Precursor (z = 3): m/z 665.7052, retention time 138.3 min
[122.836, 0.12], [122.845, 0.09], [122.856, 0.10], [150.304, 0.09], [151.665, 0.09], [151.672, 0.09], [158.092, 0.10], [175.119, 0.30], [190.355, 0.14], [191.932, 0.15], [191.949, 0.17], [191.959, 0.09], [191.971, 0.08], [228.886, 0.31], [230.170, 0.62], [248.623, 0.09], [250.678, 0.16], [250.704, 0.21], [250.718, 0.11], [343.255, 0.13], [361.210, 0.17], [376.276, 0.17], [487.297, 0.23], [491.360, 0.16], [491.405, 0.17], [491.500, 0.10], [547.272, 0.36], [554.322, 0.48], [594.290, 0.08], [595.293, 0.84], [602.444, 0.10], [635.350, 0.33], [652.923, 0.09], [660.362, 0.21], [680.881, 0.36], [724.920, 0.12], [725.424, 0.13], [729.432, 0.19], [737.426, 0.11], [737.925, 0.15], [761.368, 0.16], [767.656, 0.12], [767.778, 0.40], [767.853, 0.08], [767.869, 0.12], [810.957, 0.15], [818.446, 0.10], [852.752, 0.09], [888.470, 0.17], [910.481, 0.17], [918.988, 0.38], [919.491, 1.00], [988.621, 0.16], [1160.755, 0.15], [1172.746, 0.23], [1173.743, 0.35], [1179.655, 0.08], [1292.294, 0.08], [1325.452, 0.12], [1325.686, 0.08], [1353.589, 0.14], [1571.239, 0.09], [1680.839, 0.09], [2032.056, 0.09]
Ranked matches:
#1 (+229.16)-MADLLDK(+229.16)DIFAER | 99%
PTMs: a TMT 6/10/11-plex tag on the N-terminus and a TMT 6/10/11-plex tag on K7 | Theoretical neutral mass: 1994.0912 Da | Mass error: +1.3 ppm | Intensity explained: 30% | Organism: Lacticaseibacillus rhamnosus | Precursor neutral mass: 1994.094 Da | Order not shown by the fragments: A2-D3, L5-D6, K7-D8, A11-E12
What each peak is: whole tag = 230.17, y7^2+ = 554.32, b8^2+ = 680.88, b3 = 547.27, y5 = 635.35, y1 = 175.12, b4 = 660.36, b1 = 361.21, b6 = 888.47, b9^2+ M+1 = 737.93, b10^2+ = 810.96, y10^2+ M+1 = 725.42, y10^2+ = 724.92, b9^2+ = 737.43, y1-NH3 = 158.09

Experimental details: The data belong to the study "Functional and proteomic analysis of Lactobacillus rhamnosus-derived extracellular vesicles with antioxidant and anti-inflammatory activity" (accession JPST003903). The biological material was derived from Lacticaseibacillus rhamnosus. The study compares the proteomes of naturally secreted extracellular vesicles (EVs) and artificially generated cell-derived vesicles (CDVs) from a water kefir isolate of Lactobacillus rhamnosus. The vesicle types were also compared in antioxidant and anti-inflammatory cell assays. Six samples were TMT 6-plex labelled and pooled into one LC-MS/MS run. Conditions of this sample: strain: BS-Pro-8 (KCTC 15876BP); material: bacterial vesicles (extracellular vesicles and cell-derived vesicles, pooled); method: TMT 6-plex, nano-LC C18, Orbitrap Exploris 480; tmt channels: extracellular vesicles and cell-derived vesicles. Proteolysis was carried out with trypsin. The fragmentation method was HCD.